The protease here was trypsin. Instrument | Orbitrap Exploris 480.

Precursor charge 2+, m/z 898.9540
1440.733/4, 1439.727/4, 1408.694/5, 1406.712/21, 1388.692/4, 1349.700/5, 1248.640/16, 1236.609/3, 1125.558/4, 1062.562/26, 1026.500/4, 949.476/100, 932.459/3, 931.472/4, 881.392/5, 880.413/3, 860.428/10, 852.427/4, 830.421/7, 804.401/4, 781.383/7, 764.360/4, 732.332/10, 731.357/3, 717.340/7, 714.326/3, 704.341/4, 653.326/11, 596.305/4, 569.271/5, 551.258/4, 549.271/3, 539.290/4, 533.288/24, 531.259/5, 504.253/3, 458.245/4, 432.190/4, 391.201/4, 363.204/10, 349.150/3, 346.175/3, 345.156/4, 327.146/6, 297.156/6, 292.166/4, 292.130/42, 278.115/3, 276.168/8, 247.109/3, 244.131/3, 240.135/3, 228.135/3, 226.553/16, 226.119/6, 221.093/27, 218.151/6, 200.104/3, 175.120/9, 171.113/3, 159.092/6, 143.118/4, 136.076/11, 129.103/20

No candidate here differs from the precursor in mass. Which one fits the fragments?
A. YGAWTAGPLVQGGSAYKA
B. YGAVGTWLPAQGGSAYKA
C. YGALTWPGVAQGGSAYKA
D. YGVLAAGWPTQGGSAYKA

The peptide is YGAVGTWLPAQGGSAYKA (B).

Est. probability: 99%
What each peak is: y2 at 218.151, y5 at 539.290, y6 at 596.305, y7 at 653.326, y8 at 781.383, y9 at 852.427, y10 at 949.476, y11 at 1062.562, y12 at 1248.640, y13 at 1349.700, y14 at 1406.712, b2 at 221.093, b3 at 292.130, b4 at 391.201, b6 at 549.271, y3-H2O at 363.204, y8-NH3 at 764.360, y10-H2O at 931.472, y10-NH3 at 932.459, y14-H2O at 1388.692, b6-H2O at 531.259, b7-H2O at 717.340, b8-H2O at 830.421, AV-CO internal at 143.118, AV internal at 171.113, AQ internal at 200.104, GAV internal at 228.135, YK internal at 292.166, PAQ internal at 297.156, GTW-H2O internal at 327.146, GTW internal at 345.156, GTWL internal at 458.245, immonium Y at 136.076, immonium W at 159.092